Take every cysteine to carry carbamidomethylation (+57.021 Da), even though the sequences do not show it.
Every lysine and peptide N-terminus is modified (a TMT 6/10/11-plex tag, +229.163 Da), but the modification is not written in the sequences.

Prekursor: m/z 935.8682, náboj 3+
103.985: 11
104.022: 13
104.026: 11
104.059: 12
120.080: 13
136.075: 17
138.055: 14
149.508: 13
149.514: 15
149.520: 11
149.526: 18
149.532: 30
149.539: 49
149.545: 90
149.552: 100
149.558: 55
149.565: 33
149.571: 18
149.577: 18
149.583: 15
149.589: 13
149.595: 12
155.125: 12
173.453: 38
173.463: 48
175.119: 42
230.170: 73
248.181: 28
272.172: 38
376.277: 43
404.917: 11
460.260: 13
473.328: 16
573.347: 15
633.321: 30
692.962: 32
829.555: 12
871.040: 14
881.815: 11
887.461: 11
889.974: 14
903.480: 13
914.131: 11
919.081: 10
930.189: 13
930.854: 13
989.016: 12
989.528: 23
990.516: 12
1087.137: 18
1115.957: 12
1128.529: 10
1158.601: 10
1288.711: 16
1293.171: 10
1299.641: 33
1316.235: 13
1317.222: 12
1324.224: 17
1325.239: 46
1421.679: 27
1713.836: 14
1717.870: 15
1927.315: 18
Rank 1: ELKPTKPMQFLGDEETVR
ID confidence: 90%
PTMs: only the fixed ones | Monoisotopic mass: 2804.5715 Da | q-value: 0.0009 | Source protein: Phosphoglycerate mutase 2 (PGAM2, P15259) | Location: 223-240 | Species: Homo sapiens | Neutral mass: 2804.583 Da
Labelled peaks:
103.985: 11 ?
104.022: 13 ?
104.026: 11 ?
104.059: 12 ?
120.080: 13 immonium F
136.075: 17 ?
138.055: 14 ?
149.508: 13 ?
149.514: 15 ?
149.520: 11 ?
149.526: 18 ?
149.532: 30 ?
149.539: 49 ?
149.545: 90 ?
149.552: 100 ?
149.558: 55 ?
149.565: 33 ?
149.571: 18 ?
149.577: 18 ?
149.583: 15 ?
149.589: 13 ?
149.595: 12 ?
155.125: 12 ?
173.453: 38 ?
173.463: 48 ?
175.119: 42 y1
230.170: 73 whole tag
248.181: 28 ?
272.172: 38 ?
376.277: 43 ?
404.917: 11 ?
460.260: 13 ?
473.328: 16 ?
573.347: 15 ?
633.321: 30 y5
692.962: 32 b6^2+
829.555: 12 b3
871.040: 14 b9^2+
881.815: 11 ?
887.461: 11 ?
889.974: 14 y13^2+
903.480: 13 ?
914.131: 11 ?
919.081: 10 ?
930.189: 13 prec-NH3^3+
930.854: 13 ?
989.016: 12 y15^2+
989.528: 23 ?
990.516: 12 ?
1087.137: 18 b13^2+
1115.957: 12 ?
1128.529: 10 ?
1158.601: 10 ?
1288.711: 16 ?
1293.171: 10 ?
1299.641: 33 ?
1316.235: 13 b17^2+
1317.222: 12 ?
1324.224: 17 ?
1325.239: 46 ?
1421.679: 27 y12
1713.836: 14 ?
1717.870: 15 ?
1927.315: 18 ?

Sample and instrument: The sample under study is from Homo sapiens. Sample conditions: material: sperm from semen; clinical group: normal. Enzyme used for proteolysis: trypsin. Acquisition details: instrument Orbitrap Fusion, fragmentation HCD.